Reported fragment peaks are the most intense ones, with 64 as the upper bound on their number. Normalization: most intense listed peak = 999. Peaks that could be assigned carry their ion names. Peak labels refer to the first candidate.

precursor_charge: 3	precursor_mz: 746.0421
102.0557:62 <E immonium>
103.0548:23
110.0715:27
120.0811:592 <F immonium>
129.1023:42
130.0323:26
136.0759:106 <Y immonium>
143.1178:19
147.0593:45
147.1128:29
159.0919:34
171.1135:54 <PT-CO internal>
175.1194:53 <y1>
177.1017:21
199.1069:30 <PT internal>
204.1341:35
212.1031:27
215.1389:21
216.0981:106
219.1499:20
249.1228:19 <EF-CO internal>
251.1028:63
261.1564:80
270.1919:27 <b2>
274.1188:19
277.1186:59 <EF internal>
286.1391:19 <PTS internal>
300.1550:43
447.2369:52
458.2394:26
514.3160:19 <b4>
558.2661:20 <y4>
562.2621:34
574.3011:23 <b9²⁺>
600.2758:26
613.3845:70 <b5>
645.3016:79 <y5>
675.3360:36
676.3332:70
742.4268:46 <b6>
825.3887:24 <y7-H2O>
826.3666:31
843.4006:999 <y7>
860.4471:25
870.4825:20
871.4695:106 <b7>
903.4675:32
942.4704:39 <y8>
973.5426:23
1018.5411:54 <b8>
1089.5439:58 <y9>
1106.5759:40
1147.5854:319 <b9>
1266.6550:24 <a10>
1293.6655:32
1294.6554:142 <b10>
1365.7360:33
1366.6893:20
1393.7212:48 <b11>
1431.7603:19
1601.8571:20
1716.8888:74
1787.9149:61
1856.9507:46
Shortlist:
1) RLPFVQ[+0.9840]EFEFVPTSGYYR, 99%
Modifications: deamidation on Q6
Chemical formula: C107H150N24O29
Theoretical neutral mass: 2235.1001 Da
Precursor error: +2.0 ppm
Intensity explained: 69%
Bond coverage: 12 of 17
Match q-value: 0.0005
Protein match: Sporulation-control protein spo0M (spo0M, P71088)
Protein's organism: Bacillus subtilis
Observed mass: 2235.104 Da
Stretches of unproven order: R1-L2, P3-F4, P12-T13, G15-Y17

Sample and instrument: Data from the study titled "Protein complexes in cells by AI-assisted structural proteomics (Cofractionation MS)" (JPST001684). The sample under study is from Bacillus subtilis subsp. subtilis str. 168. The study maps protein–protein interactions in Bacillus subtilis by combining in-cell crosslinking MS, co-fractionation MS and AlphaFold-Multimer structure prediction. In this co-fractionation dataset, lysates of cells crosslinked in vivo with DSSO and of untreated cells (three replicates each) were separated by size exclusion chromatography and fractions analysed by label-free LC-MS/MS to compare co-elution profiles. Enzyme: trypsin. The instrument was Q Exactive.